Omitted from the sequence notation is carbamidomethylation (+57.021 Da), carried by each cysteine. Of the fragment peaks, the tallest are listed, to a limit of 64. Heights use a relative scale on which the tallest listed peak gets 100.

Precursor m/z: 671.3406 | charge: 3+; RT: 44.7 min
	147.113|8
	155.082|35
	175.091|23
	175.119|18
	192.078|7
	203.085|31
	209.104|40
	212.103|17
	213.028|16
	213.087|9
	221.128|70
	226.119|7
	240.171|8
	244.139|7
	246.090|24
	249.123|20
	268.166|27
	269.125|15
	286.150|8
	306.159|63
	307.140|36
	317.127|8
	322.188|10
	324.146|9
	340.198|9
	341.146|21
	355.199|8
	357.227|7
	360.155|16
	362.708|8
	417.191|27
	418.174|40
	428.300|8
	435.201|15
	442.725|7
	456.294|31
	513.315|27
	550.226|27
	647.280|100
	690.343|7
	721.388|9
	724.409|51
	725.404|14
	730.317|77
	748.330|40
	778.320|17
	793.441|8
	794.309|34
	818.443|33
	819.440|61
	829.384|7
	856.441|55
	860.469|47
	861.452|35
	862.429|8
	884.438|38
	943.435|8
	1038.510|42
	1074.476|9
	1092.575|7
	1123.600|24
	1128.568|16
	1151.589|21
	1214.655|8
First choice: SRLVGPNCPGLLTPDQCK
Estimated confidence: 0.50
Not ruled out: SRLVGPNCPGILTPDQCK, probability 0.50
Observed mass: 2011.000 Da
Fragment annotation (top candidate): 647.280 y5; 730.317 y6-H2O; 856.441 a8; 724.409 b7; 1038.510 b10; 748.330 y6; 418.174 y3-NH3; 884.438 b8; 307.140 y2; 456.294 b4; 513.315 b5; 550.226 y4; 268.166 int(PGL); 417.191 y3-H2O; 1123.600 a11; 341.146 int(PDQ); 1151.589 b11; 1128.568 y10; 435.201 y3; 269.125 int(GPN); 340.198 b3-NH3; 324.146 y5^2; 147.113 y1; 362.708 b7^2; 428.300 a4; 442.725 b8^2; 244.139 b2; 357.227 b3

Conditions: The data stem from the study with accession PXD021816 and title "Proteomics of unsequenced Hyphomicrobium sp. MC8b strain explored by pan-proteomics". Sample source (organism): Hyphomicrobium sp. MC8b. Experimental condition: strain: MC8b; material: cells; medium: mineral minimal medium; time: exponential phase; genome: PRJEB40967. Cleavage enzyme: trypsin. Recorded on Q Exactive HF.